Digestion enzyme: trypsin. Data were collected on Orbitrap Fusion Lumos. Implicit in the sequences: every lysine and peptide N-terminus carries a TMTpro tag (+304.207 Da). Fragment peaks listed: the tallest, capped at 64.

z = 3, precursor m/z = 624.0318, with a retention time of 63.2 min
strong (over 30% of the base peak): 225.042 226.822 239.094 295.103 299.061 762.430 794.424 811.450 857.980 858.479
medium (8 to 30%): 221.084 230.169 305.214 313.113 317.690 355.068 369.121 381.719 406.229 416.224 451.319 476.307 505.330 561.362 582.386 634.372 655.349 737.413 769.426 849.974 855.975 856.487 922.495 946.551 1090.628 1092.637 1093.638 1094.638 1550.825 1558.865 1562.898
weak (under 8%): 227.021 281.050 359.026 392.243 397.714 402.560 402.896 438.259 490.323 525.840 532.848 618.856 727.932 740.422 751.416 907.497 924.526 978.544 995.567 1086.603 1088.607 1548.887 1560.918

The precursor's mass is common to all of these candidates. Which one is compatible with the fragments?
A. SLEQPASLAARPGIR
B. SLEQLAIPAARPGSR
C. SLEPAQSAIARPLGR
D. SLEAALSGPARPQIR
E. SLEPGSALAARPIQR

B

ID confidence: high
Explained peaks: intact tag 305.21, b1+ 392.24, y8-NH3++ 397.71, y8++ 406.23, y4+ 416.22, b2+ 505.33, y12++ 618.86, b3+ 634.37, b11++ 727.93, b4+ 762.43, y8-NH3+ 794.42, y8+ 811.45, b5-NH3+ 858.48, y9+ 924.53, b6+ 946.55, y10-NH3+ 978.54, y10+ 995.57